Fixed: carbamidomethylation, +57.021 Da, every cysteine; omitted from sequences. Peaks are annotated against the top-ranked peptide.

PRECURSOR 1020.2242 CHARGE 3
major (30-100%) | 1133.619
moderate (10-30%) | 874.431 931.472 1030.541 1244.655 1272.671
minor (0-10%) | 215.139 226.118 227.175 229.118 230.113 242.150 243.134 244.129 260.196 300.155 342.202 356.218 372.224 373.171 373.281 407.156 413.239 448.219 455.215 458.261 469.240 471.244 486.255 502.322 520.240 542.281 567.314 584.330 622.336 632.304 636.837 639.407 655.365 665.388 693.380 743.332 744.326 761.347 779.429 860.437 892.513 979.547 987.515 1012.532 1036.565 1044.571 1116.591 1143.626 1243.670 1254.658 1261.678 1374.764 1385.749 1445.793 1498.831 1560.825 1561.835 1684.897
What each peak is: EI-CO internal at 215.14; b2-H2O at 226.12; LI internal at 227.18; ID internal at 229.12; IQ internal at 242.15; EI internal at 243.13; b2 at 244.13; y2 at 260.20; IDA internal at 300.16; VLE internal at 342.20; LEL internal at 356.22; b3 at 373.17; y3 at 373.28; NYE internal at 407.16; AVLE internal at 413.24; a4 at 458.26; PGSIN internal at 469.24; ELID internal at 471.24; b4 at 486.26; y4 at 502.32; INYE internal at 520.24; y10²⁺ at 567.31; y11-H2O²⁺ at 622.34; PGSINY internal at 632.30; b12²⁺ at 636.84; y5 at 665.39; b13²⁺ at 693.38; y6 at 779.43; b8 at 860.44; y7 at 892.51; b9 at 931.47; y8 at 979.55; b10-H2O at 1012.53; b10 at 1030.54; y9 at 1036.57; y10-NH3 at 1116.59; y10 at 1133.62; b11 at 1143.63; y11-NH3 at 1244.66; b12-H2O at 1254.66; y11 at 1261.68; b12 at 1272.67; y12 at 1374.76; b13 at 1385.75; y13 at 1445.79; b14 at 1498.83; y14 at 1560.83; y14 isotope at 1561.84; b16 at 1684.90
Proposed peptide: DKEISSSLAVLELIDAIQPGSINYELIK, firm, 99%
Mods: none
Elemental formula: C137H228N32O46
Theoretical neutral mass: 3057.6485 Da
Precursor neutral mass: 3057.651 Da
Residues whose order the peaks leave open: D1-K2, S5-L8, I27-K28

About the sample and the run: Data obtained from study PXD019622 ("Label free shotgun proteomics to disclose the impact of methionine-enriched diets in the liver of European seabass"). Biological source: Dicentrarchus labrax. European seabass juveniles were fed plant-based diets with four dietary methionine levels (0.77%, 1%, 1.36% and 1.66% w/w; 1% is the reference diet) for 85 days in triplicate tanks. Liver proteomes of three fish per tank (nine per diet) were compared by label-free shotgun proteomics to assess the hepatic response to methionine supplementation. Experimental condition: material: liver; time: 85 days of feeding. The proteins had been digested by trypsin. For these measurements the instrument was Q Exactive.